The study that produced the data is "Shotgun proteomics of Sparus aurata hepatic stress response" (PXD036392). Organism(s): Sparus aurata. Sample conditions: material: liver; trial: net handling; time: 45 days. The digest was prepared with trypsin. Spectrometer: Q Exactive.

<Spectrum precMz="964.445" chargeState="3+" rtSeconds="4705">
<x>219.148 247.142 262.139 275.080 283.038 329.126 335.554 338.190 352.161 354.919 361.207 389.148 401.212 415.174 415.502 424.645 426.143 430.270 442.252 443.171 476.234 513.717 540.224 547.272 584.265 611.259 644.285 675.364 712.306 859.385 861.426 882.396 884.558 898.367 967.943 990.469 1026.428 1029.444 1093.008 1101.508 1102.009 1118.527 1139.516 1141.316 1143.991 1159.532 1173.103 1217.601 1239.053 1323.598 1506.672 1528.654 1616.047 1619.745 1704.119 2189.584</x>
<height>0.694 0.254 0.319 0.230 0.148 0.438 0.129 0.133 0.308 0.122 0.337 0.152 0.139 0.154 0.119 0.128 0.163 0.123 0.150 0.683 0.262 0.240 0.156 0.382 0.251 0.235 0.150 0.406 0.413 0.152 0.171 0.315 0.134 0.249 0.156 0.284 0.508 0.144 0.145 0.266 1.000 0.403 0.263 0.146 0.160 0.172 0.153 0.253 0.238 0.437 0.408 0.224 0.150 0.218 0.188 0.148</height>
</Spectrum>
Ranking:
1) VFPAC(+57.02)NPATGEQIC(+57.02)EVQEADKADVDK - almost certain, 99%
Monoisotopic mass: 2890.3113 Da
Intensity explained: 61%
Backbone bonds with an ion: 14 of 25
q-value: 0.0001
From protein: Aldehyde dehydrogenase 1 family, member A2 (ALDH1A2, A0A671YRP8)
Residues: 71-96
Precursor neutral mass: 2890.313 Da
Residues the ladder does not order: V1-F2, P3-A4, C5-N6, P7-Q12, C14-E15, A19-D20, D25-K26
Peak identities:
- y(20)^2, 1102.009
- a(2), 219.148
- int. PAC(+57.02)N, 443.171
- int. PAC(+57.02), 329.126
- y(13), 1506.672
- y(6), 675.364
- y(10), 1118.527
- y(5), 547.272
- y(3), 361.207
- y(2), 262.139
- y(24)^3, 882.396
- y(9), 990.469
- y(10)-NH3, 1101.508
- y(4), 476.234
- b(2), 247.142
- y(11), 1217.601
- int. PATGEQ, 584.265
- y(22)^2, 1239.053
- int. PAC(+57.02)NPA, 611.259
- int. C(+57.02)N, 275.080
- b(14)-NH3, 1528.654
- y(14), 1619.745
- y(8), 861.426
- int. PAC(+57.02)NP, 540.224
- int. C(+57.02)EV, 389.148
- y(20)-H2O^2, 1093.008
- y(6)^2, 338.190